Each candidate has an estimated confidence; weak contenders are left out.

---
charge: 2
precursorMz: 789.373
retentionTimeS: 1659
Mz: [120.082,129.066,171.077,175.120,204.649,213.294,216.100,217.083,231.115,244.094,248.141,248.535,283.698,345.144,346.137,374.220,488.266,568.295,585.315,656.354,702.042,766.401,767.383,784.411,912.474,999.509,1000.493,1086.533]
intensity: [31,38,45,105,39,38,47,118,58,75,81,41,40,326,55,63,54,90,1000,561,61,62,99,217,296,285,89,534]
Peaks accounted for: 175.120 [y_1 +R], 374.220 [y_3 +AQ], 488.266 [y_4 +N], 585.315 [y_5 +P], 656.354 [y_6 +A], 784.411 [y_7 +Q], 912.474 [y_9 +GA], 999.509 [y_10 +S], 1086.533 [y_11 +S], 217.083 [b_2 +TD], 345.144 [b_3 +Q], 568.295 [y_5-NH3], 767.383 [y_7-NH3], 129.066 [int(GA)], 216.100 [int(SGA)], 244.094 [int(DQ)], 120.082 [immonium F]
Matches:
  TDQFSSGAQAPNAQR (0.99)
Mods: none; Molecular formula: C64H100N22O25; Monoisotopic mass: 1576.7230 Da; Explained intensity: 87%; Cleavages seen: 11 of 14

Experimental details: The biological source of the sample is Homo sapiens. Fragmentation method: HCD.